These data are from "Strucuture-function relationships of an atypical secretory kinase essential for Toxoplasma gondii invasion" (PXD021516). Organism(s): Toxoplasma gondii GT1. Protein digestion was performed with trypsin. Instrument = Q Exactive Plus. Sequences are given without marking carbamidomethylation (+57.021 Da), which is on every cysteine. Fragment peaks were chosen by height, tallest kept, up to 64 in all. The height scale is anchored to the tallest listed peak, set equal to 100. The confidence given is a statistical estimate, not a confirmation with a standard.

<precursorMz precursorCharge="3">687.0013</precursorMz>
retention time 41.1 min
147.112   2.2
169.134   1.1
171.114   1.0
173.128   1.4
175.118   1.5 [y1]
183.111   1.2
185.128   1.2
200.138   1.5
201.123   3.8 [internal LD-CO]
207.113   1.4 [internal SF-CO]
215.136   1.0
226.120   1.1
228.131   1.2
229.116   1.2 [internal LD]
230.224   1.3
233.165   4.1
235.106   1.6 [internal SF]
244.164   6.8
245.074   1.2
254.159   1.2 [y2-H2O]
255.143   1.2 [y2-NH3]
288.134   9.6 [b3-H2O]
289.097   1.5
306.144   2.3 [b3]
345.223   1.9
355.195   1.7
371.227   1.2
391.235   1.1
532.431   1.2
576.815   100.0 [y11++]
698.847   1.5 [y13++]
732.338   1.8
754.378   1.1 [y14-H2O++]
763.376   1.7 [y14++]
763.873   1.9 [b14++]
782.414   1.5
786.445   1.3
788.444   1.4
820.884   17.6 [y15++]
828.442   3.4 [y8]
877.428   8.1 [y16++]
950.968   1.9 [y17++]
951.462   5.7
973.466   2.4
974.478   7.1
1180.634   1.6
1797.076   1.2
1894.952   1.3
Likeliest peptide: ASFLDEEDPRAPPTFGGPR [almost certain, 99%]
Modifications: none
Chemical formula: C91H135N25O30
Monoisotopic mass: 2057.9807 Da
Matched intensity: 73%
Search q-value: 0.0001
Protein match: RNA recognition motif-containing protein (TGGT1_304760, S7W2V6)
Observed mass: 2057.982 Da
Order not fixed by the main ion series: A1-S2, E7-D8, P9-A11, P12-T14, F15-P18